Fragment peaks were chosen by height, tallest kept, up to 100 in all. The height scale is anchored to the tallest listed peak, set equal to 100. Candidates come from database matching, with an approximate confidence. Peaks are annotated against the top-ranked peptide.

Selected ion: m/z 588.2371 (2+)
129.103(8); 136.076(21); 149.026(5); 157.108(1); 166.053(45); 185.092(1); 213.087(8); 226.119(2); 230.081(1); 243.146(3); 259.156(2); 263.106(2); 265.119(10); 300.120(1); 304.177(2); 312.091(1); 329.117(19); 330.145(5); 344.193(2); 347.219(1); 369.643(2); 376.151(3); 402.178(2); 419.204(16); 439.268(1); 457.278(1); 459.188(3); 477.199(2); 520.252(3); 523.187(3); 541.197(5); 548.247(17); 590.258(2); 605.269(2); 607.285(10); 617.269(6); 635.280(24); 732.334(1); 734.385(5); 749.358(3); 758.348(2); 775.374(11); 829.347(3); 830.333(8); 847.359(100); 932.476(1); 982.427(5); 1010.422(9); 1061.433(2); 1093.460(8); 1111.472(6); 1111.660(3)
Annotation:
Y immonium	136.076
y1	166.053
internal SP	185.092
internal PD	213.087
y2-CH4SO	265.119
internal SPD	300.120
b2	304.177
y2	329.117
internal PDY	376.151
b3-NH3	402.178
b3	419.204
y4-CH4SO	477.199
a4	520.252
y4-H2O	523.187
y4	541.197
b4	548.247
a5	607.285
b5-H2O	617.269
b5	635.280
b6	732.334
b7-H2O	829.347
b7-NH3	830.333
b7	847.359
a8	982.427
b8	1010.422
Peptide candidates:
1. RFDESPDYM[Oxidation] [0.99]
Chemical formula: C50H70N12O19S | Monoisotopic mass: 1174.4601 Da | Matched intensity: 79% | From protein: Casein kinase I isoform alpha (kin-19, P42168) | Measured neutral mass: 1174.460 Da | Termini: one end was not made by the enzyme

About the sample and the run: The biological source of the sample is Caenorhabditis elegans. Sample conditions: strain: syp-4::ha(ie29); gfp::cosa-1(meIs8); genotype: HA-tagged SYP-4, GFP-tagged COSA-1; material: meiotic nuclei from germline; time: young adult (48 hours after L1); medium: peptone-enriched nematode growth medium with E. coli OP50; treatment: bait: anti-HA antibody (SYP-4::HA); extract: anti-HA immunoprecipitation, in-gel digestion. Cleavage enzyme: chymotrypsin.